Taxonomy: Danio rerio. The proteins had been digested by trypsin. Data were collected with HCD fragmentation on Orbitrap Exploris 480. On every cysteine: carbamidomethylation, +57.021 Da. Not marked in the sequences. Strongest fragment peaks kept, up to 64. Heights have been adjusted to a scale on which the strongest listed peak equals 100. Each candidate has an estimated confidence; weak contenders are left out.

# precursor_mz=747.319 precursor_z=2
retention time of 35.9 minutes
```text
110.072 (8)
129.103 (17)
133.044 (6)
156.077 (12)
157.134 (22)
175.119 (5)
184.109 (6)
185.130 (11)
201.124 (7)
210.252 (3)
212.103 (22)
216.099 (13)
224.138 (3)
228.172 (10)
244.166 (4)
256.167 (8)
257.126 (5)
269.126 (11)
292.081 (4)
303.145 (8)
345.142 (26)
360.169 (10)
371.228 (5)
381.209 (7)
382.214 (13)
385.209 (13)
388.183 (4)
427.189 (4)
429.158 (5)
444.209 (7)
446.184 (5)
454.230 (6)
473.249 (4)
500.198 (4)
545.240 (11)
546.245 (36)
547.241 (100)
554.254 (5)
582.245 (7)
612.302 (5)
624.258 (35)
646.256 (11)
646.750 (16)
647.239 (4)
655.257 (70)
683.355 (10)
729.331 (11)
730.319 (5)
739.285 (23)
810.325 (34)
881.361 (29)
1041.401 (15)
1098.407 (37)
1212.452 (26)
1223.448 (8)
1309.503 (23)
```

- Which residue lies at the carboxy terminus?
  Arginine, i.e. R.

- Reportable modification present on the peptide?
  Negative.

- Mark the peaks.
  133.044: immonium C(cam)
157.134: a2+
175.119: y1+
184.109: int PN-CO
185.130: b2+
212.103: int PN
269.126: int PNG
345.142: int ADGT
429.158: int PNGC
624.258: y5+
646.256: y12-H2O++
646.750: y12-NH3++
655.257: y12++
739.285: y6+
810.325: y7+
881.361: y8+
1041.401: y9+
1098.407: y10+
1212.452: y11+
1309.503: y12+

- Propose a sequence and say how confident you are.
  ALPNGCAADGTMCR
Probability correct: 99%

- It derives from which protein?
  Serine protease 59, tandem duplicate 2 isoform X1 (prss59.2, A0AC58HF42), residues 138 to 151 (other genes whose proteins hold it: 1).

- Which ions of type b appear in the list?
  b2.

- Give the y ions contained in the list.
  y1, y5, y6, y7, y8, y9, y10, y11 and y12.